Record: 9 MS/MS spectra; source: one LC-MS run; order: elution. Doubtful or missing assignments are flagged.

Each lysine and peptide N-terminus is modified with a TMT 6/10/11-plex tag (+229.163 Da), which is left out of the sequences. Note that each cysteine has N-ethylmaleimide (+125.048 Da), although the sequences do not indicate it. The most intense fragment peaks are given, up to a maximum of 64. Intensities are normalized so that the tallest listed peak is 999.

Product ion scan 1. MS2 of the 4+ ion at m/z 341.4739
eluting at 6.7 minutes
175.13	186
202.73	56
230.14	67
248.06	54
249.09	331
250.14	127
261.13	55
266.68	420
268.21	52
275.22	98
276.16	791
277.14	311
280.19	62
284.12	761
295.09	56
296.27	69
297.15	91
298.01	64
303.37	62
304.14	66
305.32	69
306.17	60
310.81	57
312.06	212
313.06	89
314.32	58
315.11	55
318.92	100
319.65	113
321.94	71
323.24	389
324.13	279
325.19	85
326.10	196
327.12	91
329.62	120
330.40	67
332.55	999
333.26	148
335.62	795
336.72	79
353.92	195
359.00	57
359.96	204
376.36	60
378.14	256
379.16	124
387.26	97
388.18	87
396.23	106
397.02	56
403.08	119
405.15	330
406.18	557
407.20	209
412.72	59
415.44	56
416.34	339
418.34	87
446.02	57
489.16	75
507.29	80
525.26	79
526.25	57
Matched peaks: nothing assigned
First choice: no confident match

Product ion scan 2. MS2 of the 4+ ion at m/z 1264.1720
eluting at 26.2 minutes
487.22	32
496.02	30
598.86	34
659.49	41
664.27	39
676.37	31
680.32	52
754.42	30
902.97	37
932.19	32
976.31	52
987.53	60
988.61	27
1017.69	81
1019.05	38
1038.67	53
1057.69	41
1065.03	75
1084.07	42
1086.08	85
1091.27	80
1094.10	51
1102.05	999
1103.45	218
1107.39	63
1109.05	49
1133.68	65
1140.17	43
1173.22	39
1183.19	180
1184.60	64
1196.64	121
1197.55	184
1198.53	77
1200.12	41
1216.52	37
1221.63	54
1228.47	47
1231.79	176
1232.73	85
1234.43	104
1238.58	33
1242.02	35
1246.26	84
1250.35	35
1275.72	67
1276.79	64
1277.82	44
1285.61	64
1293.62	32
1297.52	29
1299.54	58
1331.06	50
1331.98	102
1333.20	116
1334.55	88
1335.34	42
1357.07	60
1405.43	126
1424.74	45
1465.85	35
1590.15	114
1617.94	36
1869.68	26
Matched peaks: nothing assigned
First choice: none found

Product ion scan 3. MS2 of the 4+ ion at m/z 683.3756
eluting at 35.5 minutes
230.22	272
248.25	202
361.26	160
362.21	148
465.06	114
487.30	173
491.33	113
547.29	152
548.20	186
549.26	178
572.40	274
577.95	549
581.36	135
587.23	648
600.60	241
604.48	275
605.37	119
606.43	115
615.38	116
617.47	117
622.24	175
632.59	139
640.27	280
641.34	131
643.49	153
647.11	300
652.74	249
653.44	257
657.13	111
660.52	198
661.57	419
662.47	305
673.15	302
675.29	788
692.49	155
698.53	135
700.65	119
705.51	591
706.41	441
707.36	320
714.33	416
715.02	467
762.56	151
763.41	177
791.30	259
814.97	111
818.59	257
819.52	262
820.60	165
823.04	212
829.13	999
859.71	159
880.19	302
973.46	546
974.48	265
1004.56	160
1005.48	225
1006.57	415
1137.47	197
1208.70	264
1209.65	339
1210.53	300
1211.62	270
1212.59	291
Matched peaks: nothing assigned
First choice: not identified

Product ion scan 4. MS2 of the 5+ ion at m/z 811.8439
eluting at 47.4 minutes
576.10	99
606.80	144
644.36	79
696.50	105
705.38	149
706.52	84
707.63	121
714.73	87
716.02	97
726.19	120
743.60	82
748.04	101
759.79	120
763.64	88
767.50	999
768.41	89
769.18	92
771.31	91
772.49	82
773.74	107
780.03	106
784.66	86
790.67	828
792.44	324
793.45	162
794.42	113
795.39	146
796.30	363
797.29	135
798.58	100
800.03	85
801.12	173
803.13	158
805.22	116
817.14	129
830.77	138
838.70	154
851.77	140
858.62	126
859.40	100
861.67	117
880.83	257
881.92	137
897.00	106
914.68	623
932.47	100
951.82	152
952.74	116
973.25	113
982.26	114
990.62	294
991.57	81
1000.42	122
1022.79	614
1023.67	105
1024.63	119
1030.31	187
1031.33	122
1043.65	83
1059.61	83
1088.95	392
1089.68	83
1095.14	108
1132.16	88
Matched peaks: nothing assigned
First choice: not identified

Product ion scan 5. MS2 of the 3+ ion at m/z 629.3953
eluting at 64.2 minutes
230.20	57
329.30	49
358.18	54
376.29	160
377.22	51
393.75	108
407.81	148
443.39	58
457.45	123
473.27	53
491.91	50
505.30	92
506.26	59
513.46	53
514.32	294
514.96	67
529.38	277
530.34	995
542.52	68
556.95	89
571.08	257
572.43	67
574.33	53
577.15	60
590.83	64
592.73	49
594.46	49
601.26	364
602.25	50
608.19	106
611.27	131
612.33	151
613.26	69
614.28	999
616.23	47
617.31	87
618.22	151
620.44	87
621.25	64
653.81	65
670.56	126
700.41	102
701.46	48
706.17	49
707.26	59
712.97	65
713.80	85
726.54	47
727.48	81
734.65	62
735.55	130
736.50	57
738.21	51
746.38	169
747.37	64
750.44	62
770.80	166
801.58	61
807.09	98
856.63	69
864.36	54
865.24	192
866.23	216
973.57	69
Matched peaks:
  376.29 y1 +K
  801.58 y4 +RRI
  973.57 y6 +DG
  700.41 y10(2+)
  574.33 b4
  457.45 b7(2+) +ILL
  514.96 b8(2+) +D
  612.33 b10-H2O(2+)
  377.22 y1 isotope
First choice: EGASILLDGRRIK
Certainty: 50%

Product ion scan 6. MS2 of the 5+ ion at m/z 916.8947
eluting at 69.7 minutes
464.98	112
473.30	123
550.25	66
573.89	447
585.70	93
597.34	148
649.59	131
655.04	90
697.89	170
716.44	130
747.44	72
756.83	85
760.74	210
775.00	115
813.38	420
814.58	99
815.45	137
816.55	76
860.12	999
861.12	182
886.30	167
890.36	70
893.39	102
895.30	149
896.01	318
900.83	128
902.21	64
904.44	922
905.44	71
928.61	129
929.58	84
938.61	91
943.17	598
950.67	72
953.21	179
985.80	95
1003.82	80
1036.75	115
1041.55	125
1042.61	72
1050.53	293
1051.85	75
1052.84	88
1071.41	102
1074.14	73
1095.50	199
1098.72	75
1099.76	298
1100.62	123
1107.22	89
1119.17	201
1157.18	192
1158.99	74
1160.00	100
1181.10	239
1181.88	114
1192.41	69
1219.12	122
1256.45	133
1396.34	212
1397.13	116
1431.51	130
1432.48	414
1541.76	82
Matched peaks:
  473.30 y2 +PK
  813.38 y6
  697.89 y9(2+) +SHK
  747.44 y10(2+) +V
  860.12 y12(2+) +PQ
  896.01 y13(2+) +A
  953.21 y14(2+) +D
  1003.82 y15(2+) +T
  756.83 y17(3+) +M[+15.9949]D
  1192.41 y18(2+) +D
  1095.50 y24(3+)
  1119.17 y25(3+) +A
  815.45 b5
  928.61 b6 +L
  1041.55 b7 +L
  1098.72 b8 +G
  1541.76 b12
  985.80 b14(2+) +KA
  1099.76 b16(2+) +EV
  1157.18 b17(2+) +D
  1396.34 b21(2+)
  716.44 y5 or b4
  816.55 b5 isotope
  929.58 b6 isotope
  1042.61 b7 isotope
First choice: AWTQVLLGQAEDKAEVDM[+15.9949]DTDAPQVSHKPGGEPK
Certainty: 99%
Chemical formula: C189[13C]16H327N47[15N]4O64S; Theoretical neutral mass: 4579.4040 Da; Cleavages seen: 18 of 33; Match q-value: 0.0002; Source protein: Cytoplasmic dynein 1 heavy chain 1 (Dync1h1, Q9JHU4); Protein positions: 919-952

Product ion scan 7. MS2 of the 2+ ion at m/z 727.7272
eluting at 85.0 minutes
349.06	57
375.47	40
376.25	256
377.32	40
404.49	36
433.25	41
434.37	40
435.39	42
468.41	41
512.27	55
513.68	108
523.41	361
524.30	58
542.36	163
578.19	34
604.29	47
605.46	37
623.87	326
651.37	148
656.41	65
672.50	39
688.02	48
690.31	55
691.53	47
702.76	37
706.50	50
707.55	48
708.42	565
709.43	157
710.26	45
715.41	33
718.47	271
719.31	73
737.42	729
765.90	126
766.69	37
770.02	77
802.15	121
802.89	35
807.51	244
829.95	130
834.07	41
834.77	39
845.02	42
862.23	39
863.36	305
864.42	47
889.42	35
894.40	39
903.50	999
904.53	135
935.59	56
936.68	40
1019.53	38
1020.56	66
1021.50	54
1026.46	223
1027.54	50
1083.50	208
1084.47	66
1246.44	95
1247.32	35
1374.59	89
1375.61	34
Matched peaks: nothing assigned
First choice: unassigned

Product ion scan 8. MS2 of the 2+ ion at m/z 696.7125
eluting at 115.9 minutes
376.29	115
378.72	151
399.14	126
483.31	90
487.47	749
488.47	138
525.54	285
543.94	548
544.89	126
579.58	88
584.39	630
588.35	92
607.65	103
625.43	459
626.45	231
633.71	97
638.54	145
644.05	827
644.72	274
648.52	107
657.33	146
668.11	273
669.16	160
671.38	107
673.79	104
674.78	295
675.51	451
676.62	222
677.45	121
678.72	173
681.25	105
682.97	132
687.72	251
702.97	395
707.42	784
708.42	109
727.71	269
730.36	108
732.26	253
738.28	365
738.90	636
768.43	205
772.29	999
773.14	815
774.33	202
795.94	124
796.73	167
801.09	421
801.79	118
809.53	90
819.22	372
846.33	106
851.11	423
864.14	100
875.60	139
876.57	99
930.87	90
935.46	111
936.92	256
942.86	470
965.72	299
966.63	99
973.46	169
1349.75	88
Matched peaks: nothing assigned
First choice: unassigned

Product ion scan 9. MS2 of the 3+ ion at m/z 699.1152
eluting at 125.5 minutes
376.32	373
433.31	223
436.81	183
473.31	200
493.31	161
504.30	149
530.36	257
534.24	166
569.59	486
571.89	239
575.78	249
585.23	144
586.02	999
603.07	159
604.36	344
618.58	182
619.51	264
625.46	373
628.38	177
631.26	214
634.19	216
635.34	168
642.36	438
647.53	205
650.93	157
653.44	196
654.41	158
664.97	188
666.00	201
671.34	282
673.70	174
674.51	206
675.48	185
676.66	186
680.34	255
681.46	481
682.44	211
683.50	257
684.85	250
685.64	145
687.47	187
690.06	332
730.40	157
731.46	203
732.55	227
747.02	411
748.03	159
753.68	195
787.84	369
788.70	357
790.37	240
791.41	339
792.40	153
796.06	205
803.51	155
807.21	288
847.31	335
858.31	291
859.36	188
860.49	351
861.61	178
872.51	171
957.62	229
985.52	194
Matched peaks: nothing assigned
First choice: no reliable match

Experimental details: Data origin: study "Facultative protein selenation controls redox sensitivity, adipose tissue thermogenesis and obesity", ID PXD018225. Species: Mus musculus. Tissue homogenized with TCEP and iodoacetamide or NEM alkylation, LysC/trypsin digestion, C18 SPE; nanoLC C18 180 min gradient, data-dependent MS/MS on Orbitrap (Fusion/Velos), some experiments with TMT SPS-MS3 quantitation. Proteolytic enzyme: trypsin. The instrument in this experiment was LTQ Orbitrap Velos; ions were fragmented by CID. Low-resolution MS/MS; allow 0.5 m/z on fragment masses.